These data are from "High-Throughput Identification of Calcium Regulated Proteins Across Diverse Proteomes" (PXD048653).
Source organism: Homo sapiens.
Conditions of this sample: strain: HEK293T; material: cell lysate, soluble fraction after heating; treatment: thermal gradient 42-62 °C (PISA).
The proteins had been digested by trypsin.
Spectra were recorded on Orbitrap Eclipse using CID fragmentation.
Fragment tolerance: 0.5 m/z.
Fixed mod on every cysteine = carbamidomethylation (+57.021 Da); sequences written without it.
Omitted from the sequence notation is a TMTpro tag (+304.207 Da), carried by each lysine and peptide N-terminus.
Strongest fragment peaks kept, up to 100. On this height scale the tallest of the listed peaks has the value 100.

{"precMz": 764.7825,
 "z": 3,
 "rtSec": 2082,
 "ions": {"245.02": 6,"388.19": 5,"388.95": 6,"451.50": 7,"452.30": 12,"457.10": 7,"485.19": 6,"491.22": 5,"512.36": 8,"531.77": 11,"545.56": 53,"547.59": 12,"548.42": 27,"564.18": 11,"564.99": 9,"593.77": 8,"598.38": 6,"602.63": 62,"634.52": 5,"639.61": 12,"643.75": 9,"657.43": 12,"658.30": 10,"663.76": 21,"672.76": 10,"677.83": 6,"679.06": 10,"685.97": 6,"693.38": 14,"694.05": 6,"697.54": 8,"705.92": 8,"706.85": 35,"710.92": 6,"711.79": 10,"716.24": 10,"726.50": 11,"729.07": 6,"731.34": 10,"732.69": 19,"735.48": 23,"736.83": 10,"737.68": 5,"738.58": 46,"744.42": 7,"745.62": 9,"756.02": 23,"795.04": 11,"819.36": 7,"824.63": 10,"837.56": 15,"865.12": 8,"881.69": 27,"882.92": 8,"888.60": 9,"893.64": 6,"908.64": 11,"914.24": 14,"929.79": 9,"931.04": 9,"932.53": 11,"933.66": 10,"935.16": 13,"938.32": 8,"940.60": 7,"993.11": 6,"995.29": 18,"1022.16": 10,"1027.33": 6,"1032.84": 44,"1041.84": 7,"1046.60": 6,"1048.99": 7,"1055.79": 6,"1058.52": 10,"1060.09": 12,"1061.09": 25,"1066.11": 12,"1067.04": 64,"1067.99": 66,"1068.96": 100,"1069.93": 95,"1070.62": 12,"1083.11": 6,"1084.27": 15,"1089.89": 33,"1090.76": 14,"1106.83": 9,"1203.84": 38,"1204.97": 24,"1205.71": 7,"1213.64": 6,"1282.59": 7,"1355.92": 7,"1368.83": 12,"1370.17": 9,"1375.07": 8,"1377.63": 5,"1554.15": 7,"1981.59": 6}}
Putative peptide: SHQKPPQGMEIK
Conf.: near certain, 99%
Modified residues: only the fixed ones | Chemical formula: C83[13C]21H173N21[15N]6O27S | Matched intensity: 24% | Bonds covered: 8 of 11 | Protein: Phosphoacetylglucosamine mutase (PGM3, O95394) | Residues: 256-267 | Residues whose order the peaks leave open: S1-Q3, P6-Q7
Assigned peaks: y8²⁺ (602.63) | b4²⁺ (545.56) | y8 (1203.84) | b7²⁺ (706.85) | b4 (1089.89) | y5 (881.69) | y8+i (1204.97) | y3 (693.38) | b4+i (1090.76) | b3-H2O (639.61) | b3 (657.43) | y2-NH3 (547.59) | y4 (824.63) | y7 (1106.83) | b7-H2O²⁺ (697.54) | b10²⁺ (865.12) | y1 (451.50)